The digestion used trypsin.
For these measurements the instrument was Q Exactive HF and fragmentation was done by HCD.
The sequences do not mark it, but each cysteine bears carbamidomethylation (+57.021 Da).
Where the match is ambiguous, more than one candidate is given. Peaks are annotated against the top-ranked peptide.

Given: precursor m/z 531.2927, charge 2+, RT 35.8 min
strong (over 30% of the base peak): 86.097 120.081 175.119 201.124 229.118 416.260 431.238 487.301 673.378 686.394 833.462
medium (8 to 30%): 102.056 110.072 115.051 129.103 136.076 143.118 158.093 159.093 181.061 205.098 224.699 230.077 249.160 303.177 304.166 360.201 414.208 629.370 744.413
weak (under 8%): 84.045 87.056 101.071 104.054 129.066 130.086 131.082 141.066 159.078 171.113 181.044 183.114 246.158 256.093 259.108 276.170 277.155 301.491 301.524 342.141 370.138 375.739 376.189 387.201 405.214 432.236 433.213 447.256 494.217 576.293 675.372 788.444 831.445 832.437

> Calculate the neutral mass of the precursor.
Using (m/z − 1.00728) × 2, the mass is 1060.571 Da.

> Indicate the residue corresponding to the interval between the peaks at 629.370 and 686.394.
Gap of 57.024 observed, consistent with residue mass 57.021 for glycine (G).

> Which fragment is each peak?
84.045 = immonium E-H2O, 101.071 = immonium Q, 102.056 = immonium E, 120.081 = immonium F, 129.066 = internal-AG, 143.118 = internal-VA-CO, 158.093 = y1-NH3, 171.113 = internal-VA, 175.119 = y1, 201.124 = a2, 205.098 = internal-FG, 229.118 = b2, 303.177 = y2, 304.166 = internal-FGV, 360.201 = y3, 376.189 = b3, 405.214 = a4, 414.208 = y4-NH3, 431.238 = y4, 433.213 = b4, 629.370 = y6, 686.394 = y7, 833.462 = y8

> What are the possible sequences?
VEFGVVAGQR
Reliability: near certain, 99%
Competing matches: none in contention

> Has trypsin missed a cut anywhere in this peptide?
No, none.

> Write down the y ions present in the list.
y1, y2, y3, y4, y6, y7 and y8.

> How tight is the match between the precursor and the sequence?
m/z calculated: 531.2905. Resulting error: +4.1 ppm.